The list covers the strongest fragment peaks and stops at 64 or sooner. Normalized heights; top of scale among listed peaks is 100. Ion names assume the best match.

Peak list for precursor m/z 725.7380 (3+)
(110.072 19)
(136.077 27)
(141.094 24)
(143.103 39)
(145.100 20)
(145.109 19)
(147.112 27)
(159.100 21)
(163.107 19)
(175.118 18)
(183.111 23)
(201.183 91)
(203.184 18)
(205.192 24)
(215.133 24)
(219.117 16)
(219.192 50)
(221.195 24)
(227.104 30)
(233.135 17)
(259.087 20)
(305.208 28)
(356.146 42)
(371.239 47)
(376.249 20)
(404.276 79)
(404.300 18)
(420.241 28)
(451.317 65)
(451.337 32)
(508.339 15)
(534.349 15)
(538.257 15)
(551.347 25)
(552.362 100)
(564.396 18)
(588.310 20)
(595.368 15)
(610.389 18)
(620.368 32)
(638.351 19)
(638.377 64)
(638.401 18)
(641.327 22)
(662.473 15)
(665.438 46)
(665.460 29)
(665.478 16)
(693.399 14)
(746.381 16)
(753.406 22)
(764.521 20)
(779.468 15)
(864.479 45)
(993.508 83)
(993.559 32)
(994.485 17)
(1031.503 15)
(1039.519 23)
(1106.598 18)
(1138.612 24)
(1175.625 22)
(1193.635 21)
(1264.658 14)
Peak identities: whole tag = 305.208, int PEE = 356.146, b1+ = 404.276, y1+ = 451.317, y2-H2O+ = 534.349, b2+ = 551.347, y2+ = 552.362, a3+ = 610.389, b3-H2O+ = 620.368, b3+ = 638.377, y3+ = 665.460, y4+ = 764.521, b5+ = 864.479, b6+ = 993.508, b7+ = 1106.598, b8-H2O+ = 1175.625, b8+ = 1193.635, b9+ = 1264.658
Potential peptides: {"(itraq8)-VFSPEEISAM(ox)VLTK(itraq8)": 0.99}
Modifications: an iTRAQ 8-plex tag on the N-terminus, oxidation on M10 and an iTRAQ 8-plex tag on K14; Calculated mass: 2174.2118 Da; Error: -9.0 ppm; Matched intensity: 39%; Residues the ladder does not order: P4-E5

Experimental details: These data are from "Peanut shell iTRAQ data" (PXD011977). organism=Arachis hypogaea. Experimental condition: run type: fraction series; material: shell; extract: high-pH reversed-phase peptide fraction; itraq channels: mixed treatment conditions. For digestion, trypsin was used. Recorded on TripleTOF 5600.